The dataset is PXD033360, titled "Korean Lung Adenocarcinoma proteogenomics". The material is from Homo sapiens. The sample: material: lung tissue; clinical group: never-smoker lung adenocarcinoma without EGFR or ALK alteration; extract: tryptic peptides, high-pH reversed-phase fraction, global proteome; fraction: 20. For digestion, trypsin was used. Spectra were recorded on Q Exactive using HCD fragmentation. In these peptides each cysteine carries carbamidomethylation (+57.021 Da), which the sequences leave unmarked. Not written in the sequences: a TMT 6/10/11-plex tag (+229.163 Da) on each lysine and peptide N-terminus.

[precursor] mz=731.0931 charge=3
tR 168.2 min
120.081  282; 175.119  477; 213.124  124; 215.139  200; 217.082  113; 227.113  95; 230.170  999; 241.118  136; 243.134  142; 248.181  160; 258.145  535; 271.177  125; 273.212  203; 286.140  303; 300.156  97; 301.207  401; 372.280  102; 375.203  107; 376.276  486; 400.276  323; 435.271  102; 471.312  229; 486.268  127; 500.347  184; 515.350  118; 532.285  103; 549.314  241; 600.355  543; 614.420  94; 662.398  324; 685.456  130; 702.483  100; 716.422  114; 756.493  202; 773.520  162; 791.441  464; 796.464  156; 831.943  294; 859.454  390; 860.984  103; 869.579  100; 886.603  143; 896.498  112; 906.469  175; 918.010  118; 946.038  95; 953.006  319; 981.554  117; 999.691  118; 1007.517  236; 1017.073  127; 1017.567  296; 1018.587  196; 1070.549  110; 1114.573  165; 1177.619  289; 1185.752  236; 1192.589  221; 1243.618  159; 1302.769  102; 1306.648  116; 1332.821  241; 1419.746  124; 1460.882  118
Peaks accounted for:
mz,ion
376.28,y1+
702.48,y4+
773.52,y5+
886.60,y6+
999.69,y7+
500.35,y7++
1185.75,y9+
1332.82,y10+
1460.88,y11+
796.46,y12++
860.98,y13++
896.50,y14++
946.04,y15++
301.21,b1+
400.28,b2+
471.31,b3+
600.36,b4+
859.45,b6+
1192.59,b9+
515.35,y2-NH3+
614.42,y3-NH3+
685.46,y4-NH3+
756.49,y5-NH3+
869.58,y6-NH3+
273.21,a1+
372.28,a2+
215.14,internal EL-CO
243.13,internal EL
300.16,internal VAE
120.08,F immonium
230.17,tag ion
Hits:
1. AVAEMQFGELLAAVRK	0.99
Modifications: only the fixed ones | Explained intensity: 52% | Bonds covered: 12 of 15 | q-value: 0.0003 | Order not shown by the fragments: G8-E9, A13-R15